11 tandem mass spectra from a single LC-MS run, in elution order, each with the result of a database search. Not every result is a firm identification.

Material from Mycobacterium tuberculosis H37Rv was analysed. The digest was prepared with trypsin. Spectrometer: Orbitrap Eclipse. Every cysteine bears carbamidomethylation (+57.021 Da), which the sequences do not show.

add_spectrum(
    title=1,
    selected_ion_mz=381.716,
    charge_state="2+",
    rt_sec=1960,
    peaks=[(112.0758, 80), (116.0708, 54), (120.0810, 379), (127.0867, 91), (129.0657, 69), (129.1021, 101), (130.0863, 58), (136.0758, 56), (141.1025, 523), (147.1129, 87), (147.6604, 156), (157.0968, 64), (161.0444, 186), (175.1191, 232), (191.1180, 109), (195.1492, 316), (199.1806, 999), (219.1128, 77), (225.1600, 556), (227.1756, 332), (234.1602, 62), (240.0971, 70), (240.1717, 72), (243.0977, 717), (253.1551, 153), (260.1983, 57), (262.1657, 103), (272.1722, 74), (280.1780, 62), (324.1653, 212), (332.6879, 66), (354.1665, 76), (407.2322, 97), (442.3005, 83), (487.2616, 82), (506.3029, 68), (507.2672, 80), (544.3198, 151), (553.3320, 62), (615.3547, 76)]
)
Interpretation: FAAVAQR 0.90
Ions assigned:
  175.1191 y1
  544.3198 y5
  615.3547 y6
  219.1128 b2
  191.1180 a2
  120.0810 F immonium

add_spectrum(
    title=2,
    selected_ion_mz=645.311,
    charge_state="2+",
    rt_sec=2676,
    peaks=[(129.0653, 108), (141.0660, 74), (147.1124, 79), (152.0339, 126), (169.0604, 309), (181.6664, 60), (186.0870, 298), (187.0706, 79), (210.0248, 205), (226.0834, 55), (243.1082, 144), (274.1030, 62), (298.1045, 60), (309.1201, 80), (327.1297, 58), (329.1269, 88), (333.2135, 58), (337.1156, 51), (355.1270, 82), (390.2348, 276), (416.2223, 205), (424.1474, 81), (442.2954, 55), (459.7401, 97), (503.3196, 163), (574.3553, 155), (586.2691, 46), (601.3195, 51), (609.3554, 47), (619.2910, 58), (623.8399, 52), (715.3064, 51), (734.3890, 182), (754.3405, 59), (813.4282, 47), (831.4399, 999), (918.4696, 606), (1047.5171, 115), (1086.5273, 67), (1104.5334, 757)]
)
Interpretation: GQGESPCALGSVK 0.99
Ions assigned:
  147.1124 y1
  333.2135 y3
  390.2348 y4
  503.3196 y5
  574.3553 y6
  734.3890 y7
  831.4399 y8
  416.2223 y8++
  918.4696 y9
  459.7401 y9++
  1047.5171 y10
  1104.5334 y11
  186.0870 b2
  243.1082 b3
  813.4282 y8-H2O
  1086.5273 y11-H2O
  169.0604 b2-NH3
  226.0834 b3-NH3
  355.1270 b4-NH3
  187.0706 internal-GE
  274.1030 internal-GES
  329.1269 internal-PCA
  586.2691 internal-PCALGS

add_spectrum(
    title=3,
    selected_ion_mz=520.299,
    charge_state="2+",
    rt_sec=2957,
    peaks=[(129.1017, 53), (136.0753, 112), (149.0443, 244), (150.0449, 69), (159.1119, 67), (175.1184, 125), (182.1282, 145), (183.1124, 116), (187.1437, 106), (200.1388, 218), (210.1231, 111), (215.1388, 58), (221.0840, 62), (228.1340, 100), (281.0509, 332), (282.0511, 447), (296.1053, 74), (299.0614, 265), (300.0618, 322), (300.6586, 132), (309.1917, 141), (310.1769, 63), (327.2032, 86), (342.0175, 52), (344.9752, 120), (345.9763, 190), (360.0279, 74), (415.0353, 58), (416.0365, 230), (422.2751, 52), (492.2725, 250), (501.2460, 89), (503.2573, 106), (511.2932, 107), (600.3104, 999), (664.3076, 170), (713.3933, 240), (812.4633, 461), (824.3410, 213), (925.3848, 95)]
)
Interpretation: QVVLPGSSPR 0.90
Ions assigned:
  175.1184 y1
  503.2573 y5
  600.3104 y6
  300.6586 y6++
  713.3933 y7
  812.4633 y8
  228.1340 b2
  327.2032 b3
  210.1231 b2-H2O
  309.1917 b3-H2O
  310.1769 b3-NH3
  422.2751 b4-H2O
  200.1388 a2
  511.2932 precursor-H2O++
Further peaks fit a co-eluting peptide: LTCYYYR (2+), giving b2 215.1388, y3 501.2460, y4 664.3076, y5 824.3410, y6 925.3848

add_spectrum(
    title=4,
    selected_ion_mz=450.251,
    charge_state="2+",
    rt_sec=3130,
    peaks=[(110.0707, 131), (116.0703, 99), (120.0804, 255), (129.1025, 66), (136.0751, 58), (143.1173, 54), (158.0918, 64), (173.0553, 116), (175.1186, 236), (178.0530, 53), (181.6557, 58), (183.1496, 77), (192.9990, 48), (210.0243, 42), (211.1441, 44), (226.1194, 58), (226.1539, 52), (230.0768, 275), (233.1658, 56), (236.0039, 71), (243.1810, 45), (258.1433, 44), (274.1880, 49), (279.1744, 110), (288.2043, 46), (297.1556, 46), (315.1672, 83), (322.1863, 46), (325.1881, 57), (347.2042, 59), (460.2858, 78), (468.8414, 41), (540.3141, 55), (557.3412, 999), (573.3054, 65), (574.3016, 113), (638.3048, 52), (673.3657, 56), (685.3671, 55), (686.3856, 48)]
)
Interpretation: DGGIPLTAR 0.99
Ions assigned:
  175.1186 y1
  347.2042 y3
  460.2858 y4
  557.3412 y5
  279.1744 y5++
  173.0553 b2
  230.0768 b3
  158.0918 y1-NH3
  540.3141 y5-NH3
  183.1496 internal-IP-CO
  211.1441 internal-IP
  325.1881 internal-GGIP

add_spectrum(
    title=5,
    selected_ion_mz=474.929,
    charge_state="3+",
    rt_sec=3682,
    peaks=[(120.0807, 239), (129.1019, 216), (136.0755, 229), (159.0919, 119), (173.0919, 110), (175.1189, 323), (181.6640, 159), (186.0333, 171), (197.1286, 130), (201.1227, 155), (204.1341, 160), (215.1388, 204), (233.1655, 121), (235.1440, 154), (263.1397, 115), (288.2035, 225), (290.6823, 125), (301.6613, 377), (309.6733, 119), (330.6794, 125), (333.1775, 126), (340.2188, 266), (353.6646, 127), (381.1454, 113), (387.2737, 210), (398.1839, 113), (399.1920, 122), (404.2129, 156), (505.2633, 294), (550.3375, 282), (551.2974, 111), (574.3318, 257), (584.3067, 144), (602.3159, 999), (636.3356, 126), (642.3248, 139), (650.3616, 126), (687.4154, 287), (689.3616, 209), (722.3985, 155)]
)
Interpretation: NPWKPVVPTAEGK 0.99
Ions assigned:
  204.1341 y2
  333.1775 y3
  404.2129 y4
  505.2633 y5
  602.3159 y6
  301.6613 y6++
  398.1839 b3
  722.3985 b6
  129.1019 y1-H2O
  584.3067 y6-H2O
  159.0919 W immonium

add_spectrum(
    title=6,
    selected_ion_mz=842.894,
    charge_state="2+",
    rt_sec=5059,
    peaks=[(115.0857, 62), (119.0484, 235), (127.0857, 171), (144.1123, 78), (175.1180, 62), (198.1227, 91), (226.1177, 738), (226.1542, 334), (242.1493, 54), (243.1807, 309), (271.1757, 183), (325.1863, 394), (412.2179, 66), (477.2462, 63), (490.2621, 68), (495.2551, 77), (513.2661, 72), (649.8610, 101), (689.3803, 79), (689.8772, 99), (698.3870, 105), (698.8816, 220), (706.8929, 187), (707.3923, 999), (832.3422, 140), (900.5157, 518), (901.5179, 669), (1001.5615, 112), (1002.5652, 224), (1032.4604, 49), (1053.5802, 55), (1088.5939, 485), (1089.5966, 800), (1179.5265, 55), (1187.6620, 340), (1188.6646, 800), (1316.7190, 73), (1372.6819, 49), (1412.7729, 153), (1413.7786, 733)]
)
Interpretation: GYITAFTVPASDGDDR 0.90
Ions assigned:
  175.1180 y1
  832.3422 y8
  1032.4604 y10
  1179.5265 y11

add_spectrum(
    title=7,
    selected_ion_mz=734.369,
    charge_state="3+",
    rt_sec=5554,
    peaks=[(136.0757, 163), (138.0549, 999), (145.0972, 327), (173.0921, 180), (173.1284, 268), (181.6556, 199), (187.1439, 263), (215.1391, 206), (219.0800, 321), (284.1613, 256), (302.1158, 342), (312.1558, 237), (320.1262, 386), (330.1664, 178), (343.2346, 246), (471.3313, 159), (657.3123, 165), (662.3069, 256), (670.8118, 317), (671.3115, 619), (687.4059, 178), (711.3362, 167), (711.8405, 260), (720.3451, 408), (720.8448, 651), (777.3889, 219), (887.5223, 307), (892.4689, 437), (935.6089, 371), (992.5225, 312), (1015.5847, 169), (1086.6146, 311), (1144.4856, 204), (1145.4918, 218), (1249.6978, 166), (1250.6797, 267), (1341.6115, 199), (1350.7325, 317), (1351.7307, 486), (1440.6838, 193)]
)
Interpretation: TATDGNDRPTDPVVIESITIS 0.60
Ions assigned:
  173.0921 b2
  1144.4856 b11
  670.8118 b13++
  720.3451 b14++
  662.3069 b13-NH3++
  711.3362 b14-H2O++
  711.8405 b14-NH3++
  145.0972 a2
  720.8448 b14++ M+1
  1145.4918 b11 M+1

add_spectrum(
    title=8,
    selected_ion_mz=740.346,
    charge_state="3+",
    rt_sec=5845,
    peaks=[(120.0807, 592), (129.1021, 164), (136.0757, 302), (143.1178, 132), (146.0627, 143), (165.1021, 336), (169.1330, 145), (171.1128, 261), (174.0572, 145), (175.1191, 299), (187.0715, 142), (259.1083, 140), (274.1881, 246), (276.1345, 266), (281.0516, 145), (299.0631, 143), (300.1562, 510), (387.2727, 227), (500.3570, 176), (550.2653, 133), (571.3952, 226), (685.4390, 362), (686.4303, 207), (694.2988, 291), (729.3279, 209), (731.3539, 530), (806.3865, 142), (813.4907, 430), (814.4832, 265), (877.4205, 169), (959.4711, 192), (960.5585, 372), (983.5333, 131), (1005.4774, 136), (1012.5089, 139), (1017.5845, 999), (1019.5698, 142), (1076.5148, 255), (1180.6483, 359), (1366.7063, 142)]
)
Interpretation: (ac)-MQPGGDMSALLAQAQQM(ox)QQK 0.90
Ions assigned:
  550.2653 y4
  806.3865 y6
  877.4205 y7
  1005.4774 y8
  1076.5148 y9
  174.0572 b1
  129.1021 y1-H2O
  146.0627 a1
Further peaks fit a co-eluting peptide: LGEYGFQNALIVR (2+), giving b2 171.1128, y1 175.1191, y2 274.1881, b3 300.1562, y3 387.2727, y4 500.3570, y5 571.3952, y6 685.4390, y7 813.4907, y8 960.5585, y9 1017.5845, y10 1180.6483, y12 1366.7063

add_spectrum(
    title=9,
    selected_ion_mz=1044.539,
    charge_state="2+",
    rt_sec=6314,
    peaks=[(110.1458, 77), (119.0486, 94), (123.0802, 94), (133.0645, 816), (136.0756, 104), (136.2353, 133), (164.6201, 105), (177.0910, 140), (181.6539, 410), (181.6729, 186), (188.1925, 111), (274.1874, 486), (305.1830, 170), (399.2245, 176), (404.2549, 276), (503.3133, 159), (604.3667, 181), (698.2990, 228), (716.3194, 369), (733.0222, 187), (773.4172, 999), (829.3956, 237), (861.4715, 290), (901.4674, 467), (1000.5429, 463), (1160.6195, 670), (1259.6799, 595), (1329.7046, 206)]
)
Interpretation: DGDVDTLIVGELGEATVVTGK 0.90
Ions assigned:
  305.1830 y3
  404.2549 y4
  503.3133 y5
  604.3667 y6
  861.4715 y9
  1160.6195 y12
  1259.6799 y13
  716.3194 b7
  829.3956 b8
  698.2990 b7-H2O
Further peaks fit a co-eluting peptide: LGIDPFDDTLVQPSSIDVR (2+), giving y2 274.1874, b4 399.2245, y7 773.4172, y9 1000.5429, y12 1329.7046

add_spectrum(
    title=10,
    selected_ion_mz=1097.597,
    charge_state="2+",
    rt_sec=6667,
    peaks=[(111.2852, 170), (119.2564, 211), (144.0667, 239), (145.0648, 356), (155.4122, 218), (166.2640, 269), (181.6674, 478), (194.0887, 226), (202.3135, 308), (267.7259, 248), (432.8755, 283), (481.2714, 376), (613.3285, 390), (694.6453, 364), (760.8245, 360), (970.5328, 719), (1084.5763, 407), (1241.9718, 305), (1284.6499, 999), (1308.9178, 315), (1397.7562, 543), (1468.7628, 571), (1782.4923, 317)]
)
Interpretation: NSIAGGLLALAENPDQLQTLR 0.90
Ions assigned:
  970.5328 y8
  1084.5763 y9
  1284.6499 y11
  1397.7562 y12
  1468.7628 y13
  613.3285 b7

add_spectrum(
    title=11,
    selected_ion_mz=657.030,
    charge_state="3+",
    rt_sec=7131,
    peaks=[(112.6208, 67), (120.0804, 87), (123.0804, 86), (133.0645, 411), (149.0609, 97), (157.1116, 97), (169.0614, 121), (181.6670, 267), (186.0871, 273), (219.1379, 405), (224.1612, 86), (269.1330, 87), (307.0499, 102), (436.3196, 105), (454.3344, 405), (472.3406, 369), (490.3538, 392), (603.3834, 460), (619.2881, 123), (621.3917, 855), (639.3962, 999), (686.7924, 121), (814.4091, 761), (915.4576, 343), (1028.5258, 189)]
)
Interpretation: GQLFPLATLLTPNLDEAR 0.60
Ions assigned:
  814.4091 y7
  915.4576 y8
  1028.5258 y9
  186.0871 b2
  169.0614 b2-NH3
  120.0804 F immonium